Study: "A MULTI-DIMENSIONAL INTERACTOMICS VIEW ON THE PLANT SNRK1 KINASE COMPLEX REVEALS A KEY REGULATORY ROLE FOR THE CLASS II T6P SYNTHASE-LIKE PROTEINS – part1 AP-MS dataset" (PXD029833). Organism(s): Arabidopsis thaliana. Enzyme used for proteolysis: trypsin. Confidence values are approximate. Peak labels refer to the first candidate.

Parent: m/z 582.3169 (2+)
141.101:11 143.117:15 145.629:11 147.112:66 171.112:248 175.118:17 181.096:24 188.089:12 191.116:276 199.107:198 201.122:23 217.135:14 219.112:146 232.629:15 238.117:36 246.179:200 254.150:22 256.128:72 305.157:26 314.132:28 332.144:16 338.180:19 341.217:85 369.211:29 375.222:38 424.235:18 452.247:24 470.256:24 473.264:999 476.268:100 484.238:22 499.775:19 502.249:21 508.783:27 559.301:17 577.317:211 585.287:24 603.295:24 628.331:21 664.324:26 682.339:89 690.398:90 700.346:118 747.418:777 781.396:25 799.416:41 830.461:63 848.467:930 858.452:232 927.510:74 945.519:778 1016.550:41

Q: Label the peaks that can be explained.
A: {"y1": 147.112, "y2": 246.179, "y3": 375.222, "y4": 476.268, "y5": 577.317, "y6": 690.398, "y7": 747.418, "y8": 848.467, "y9": 945.519, "y9++": 473.264, "y10": 1016.550, "y10++": 508.783, "b2": 219.112, "y5-H2O": 559.301, "y8-H2O": 830.461, "y9-H2O": 927.510, "y10-H2O++": 499.775, "a2": 191.116, "GL-CO internal": 143.117, "GL internal": 171.112, "PT-H2O internal": 181.096, "PT internal": 199.107, "PTG-H2O internal": 238.117, "PTG internal": 256.128, "TTE-H2O internal": 314.132, "TTE internal": 332.144, "PTGL internal": 369.211, "PTGLT internal": 470.256}

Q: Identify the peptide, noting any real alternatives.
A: {"FAPTGLTTEVK": 0.99}

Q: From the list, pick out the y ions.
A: y1, y2, y3, y4, y5, y6, y7, y8, y9 and y10.

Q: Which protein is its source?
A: Elongation factor 1-alpha 1 (A1, P0DH99), residues 268 to 278; the same sequence is also encoded elsewhere (other genes: 3).

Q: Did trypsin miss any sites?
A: No missed sites.